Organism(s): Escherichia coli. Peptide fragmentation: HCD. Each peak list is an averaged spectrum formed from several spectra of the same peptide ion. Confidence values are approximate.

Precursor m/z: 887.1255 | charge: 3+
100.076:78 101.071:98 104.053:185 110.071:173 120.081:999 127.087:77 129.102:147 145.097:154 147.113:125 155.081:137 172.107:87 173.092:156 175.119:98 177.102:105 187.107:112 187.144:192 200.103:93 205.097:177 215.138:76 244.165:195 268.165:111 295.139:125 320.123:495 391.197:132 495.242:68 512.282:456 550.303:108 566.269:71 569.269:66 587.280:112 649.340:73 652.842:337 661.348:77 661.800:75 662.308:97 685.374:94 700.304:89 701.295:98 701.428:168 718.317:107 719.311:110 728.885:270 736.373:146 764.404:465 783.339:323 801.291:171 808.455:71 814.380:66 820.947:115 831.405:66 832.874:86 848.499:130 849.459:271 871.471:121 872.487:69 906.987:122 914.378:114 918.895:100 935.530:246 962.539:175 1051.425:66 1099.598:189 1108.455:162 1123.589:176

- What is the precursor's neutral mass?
  Subtract 1.00728 from the m/z and multiply the result by 3: 2658.355 Da.

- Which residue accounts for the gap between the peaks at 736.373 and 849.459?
  The residue mass of leucine or isoleucine (L/I) is 113.084, which matches the gap of 113.086.

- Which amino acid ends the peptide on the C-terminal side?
  K, that is, lysine.

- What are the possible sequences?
  ATNTQAM[+15.9949]IATIASGNVHIISHPGNPK
Confidence: 99%

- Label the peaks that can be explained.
  y1	147.113
y2	244.165
y5	512.282
y6	649.340
y7	736.373
y8	849.459
y9	962.539
y10	1099.598
y10^2	550.303
y13^2	685.374
y14^2	728.885
y15^2	764.404
y16^2	820.947
y17^2	871.471
y18^2	906.987
b2	173.092
b6	587.280
y1-H2O	129.102
b2-H2O	155.081
b6-H2O	569.269
a2	145.097
immonium Q	101.071
immonium M	104.053
immonium H	110.071

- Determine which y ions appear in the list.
  y1, y2, y5, y6, y7, y8, y9, y10, y13, y14, y15, y16, y17 and y18.

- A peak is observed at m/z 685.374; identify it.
  The peak at m/z 685.374 comes from y13^2, that is, the last 13 residues (GNVHIISHPGNPK), charge 2+.